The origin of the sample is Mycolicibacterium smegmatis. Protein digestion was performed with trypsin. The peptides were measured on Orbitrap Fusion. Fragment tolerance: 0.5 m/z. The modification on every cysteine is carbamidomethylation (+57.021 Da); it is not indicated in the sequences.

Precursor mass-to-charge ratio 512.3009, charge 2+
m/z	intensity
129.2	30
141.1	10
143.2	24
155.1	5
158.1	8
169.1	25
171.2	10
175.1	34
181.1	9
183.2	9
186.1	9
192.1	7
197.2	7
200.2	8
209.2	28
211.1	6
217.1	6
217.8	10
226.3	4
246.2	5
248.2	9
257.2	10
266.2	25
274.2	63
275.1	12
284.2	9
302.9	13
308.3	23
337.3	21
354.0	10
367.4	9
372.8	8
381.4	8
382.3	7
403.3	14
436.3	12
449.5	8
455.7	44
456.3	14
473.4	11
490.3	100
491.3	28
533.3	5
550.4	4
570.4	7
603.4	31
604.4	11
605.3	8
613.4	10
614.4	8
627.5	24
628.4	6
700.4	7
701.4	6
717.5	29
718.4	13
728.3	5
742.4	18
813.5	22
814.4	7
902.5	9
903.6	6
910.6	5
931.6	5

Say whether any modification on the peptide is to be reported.
No, none.

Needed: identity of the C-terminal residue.
It is arginine (R).

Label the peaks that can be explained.
158.1: y1-NH3
175.1: y1
183.2: a2
211.1: b2
436.3: b5-H2O
455.7: y9²⁺
473.4: y4
533.3: b6-H2O
570.4: y5
627.5: y6
628.4: y6 M+1
742.4: y7
813.5: y8
814.4: y8 M+1
910.6: y9

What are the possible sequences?
* LPADGPAVKR - almost certain

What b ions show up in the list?
b2.

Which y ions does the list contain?
y1, y4, y5, y6, y7, y8 and y9.

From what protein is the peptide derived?
DNA-binding protein HupB (hup, Q9ZHC5), residues 95 to 104.

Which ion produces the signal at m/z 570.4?
m/z: 570.4 | Ion: y5 | Description: the last 5 residues (PAVKR), charge 1+